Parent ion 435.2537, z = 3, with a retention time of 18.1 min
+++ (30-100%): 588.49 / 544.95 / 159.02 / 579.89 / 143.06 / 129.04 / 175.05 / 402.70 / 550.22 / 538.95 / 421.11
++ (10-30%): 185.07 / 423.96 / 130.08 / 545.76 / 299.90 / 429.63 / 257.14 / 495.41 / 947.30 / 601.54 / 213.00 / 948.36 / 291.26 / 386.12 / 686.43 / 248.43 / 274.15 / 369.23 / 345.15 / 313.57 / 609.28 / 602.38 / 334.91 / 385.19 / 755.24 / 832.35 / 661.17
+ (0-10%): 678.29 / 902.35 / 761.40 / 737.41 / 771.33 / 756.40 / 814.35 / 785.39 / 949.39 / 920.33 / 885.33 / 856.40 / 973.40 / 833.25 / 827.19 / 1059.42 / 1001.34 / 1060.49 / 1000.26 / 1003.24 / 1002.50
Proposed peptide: KVRELQEFVR, probability 98%
Mods: none
Elemental formula: C58H98N18O16
Calculated monoisotopic mass: 1302.7408 Da
Error: -1.2 ppm
Bond coverage: 8 of 9
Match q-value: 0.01
Source protein: MGC78939 protein (st13.S, Q6DEC8)
Protein's organism: Xenopus laevis
Order taken from the database: E4-L5
Interpreted peaks: 175.05 [y1], 257.14 [b4^2 or y2-NH3], 274.15 [y2], 313.57 [b5^2], 421.11 [y3], 538.95 [y8^2], 550.22 [y4], 588.49 [y9^2], 678.29 [y5], 737.41 [b6-NH3], 920.33 [y7], 1059.42 [y8-NH3], 1060.49 [y8-NH3 isotope]

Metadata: Species sampled: Xenopus laevis. Experimental condition: material: egg extract; extract: biotinylated H3.3 N-terminal tail peptide pull-down, streptavidin beads. The peptides come from proteins digested with trypsin. Measured on Orbitrap Fusion (HCD). Expect fragment mass errors of up to 0.5 m/z.